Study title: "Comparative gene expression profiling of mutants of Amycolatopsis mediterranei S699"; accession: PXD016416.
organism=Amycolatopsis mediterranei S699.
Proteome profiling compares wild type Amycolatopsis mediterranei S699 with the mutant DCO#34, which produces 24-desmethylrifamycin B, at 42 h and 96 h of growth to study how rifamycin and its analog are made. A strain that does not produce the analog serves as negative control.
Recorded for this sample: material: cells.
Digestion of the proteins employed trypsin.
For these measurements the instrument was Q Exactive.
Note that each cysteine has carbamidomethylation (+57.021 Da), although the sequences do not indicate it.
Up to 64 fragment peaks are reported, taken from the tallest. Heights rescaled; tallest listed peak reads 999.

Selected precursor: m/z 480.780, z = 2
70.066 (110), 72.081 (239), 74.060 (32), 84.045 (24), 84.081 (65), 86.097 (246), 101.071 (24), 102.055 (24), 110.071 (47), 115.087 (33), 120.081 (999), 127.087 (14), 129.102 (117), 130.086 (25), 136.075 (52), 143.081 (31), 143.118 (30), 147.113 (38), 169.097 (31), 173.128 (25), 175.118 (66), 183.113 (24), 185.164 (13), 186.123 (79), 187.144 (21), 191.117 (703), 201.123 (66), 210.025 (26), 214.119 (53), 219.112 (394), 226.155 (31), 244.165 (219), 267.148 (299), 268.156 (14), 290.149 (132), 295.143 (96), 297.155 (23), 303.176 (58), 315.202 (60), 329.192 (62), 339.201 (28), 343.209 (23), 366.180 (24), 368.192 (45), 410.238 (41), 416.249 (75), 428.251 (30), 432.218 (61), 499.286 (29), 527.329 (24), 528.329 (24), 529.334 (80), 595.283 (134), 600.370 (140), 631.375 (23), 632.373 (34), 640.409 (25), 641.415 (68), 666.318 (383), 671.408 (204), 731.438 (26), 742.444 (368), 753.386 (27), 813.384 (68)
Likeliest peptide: AFAAALTAPK, probability 99%
Modifications: none
Theoretical neutral mass: 959.5440 Da
Intensity explained: 63%
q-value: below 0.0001
Neutral mass: 959.545 Da
Residues the ladder does not order: A1-F2
What each peak is:
ion	m/z
imm. P	70.066
imm. T	74.060
imm. K-17	84.081
imm. L/I	86.097
internal AA-28	115.087
imm. F	120.081
y1-18	129.102
y1-17	130.086
internal AA	143.081
y1	147.113
internal AP	169.097
a2	191.117
internal AAA	214.119
b2	219.112
y2-18	226.155
y2	244.165
b3	290.149
y3	315.202
y4	416.249
y5	529.334
y6	600.370
y7	671.408
y8	742.444
Looks chimeric with: FFAYEAGR, 2+, precursor 480.73. Ions: y1 175.118, b2 295.143, y3 303.176, b3 366.180, y4 432.218, y5 595.283, y6 666.318, y7 813.384